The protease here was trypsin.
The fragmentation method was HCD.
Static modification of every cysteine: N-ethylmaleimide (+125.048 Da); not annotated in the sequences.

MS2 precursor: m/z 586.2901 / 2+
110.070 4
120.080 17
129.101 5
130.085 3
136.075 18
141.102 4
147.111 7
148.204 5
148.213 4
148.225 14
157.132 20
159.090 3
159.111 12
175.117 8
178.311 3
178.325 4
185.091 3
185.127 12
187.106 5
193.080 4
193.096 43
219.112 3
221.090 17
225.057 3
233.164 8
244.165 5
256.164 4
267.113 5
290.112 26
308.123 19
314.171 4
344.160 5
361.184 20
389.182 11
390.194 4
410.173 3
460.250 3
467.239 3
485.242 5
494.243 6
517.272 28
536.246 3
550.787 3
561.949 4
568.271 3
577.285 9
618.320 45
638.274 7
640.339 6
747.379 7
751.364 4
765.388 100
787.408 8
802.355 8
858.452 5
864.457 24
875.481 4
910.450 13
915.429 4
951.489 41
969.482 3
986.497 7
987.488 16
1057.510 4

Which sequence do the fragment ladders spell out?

At charge 2+, a precursor m/z of 586.2901 gives a neutral mass of 1170.566 Da.

Reading the y ions from the C-terminus, with water plus a proton (19.018) as the start:
y1 175.117: +156.099 = R
y(n) 361.184: +186.067 = a gap (could be W, or A + D, or E + G, in either order)
y(n) 460.250: +99.066 = V
y(n) 517.272: +57.022 = G
y(n) 618.320: +101.048 = T
y(n) 765.388: +147.068 = F
y(n) 864.457: +99.069 = V
y(n) 951.489: +87.032 = S
Beyond the last y ion, up to the whole peptide (MH+): 220.08 = a gap (could be G + Y, in either order)

b ions, from the N-terminus, starting at a proton (1.007):
b2 221.090: +220.083 = a gap (could be G + Y, in either order)
b3 308.123: +87.033 = S

What the steps support is <220.083>SVFTGV<186.067>R; they leave the rest open.

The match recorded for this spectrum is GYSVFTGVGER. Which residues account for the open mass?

The gap of 220.083 is GY, calculated 220.085.
The gap of 186.067 is GE, calculated 186.064.
Whole peptide: calculated 1170.567 Da, measured 1170.566.

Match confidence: very high, 99%
Annotation: imm. F 120.080, imm. Y 136.075, internal-SV-28 159.111, y1 175.117, internal-SV 187.106, a2 193.096, b2 221.090, b3-18 290.112, b3 308.123, y3-17 344.160, y3 361.184, b4-18 389.182, y4 460.250, y9-18(2+) 467.239, y5 517.272, b5-18 536.246, precursor-18(2+) 577.285, y6 618.320, y7-18 747.379, y7 765.388, y8 864.457, y9 951.489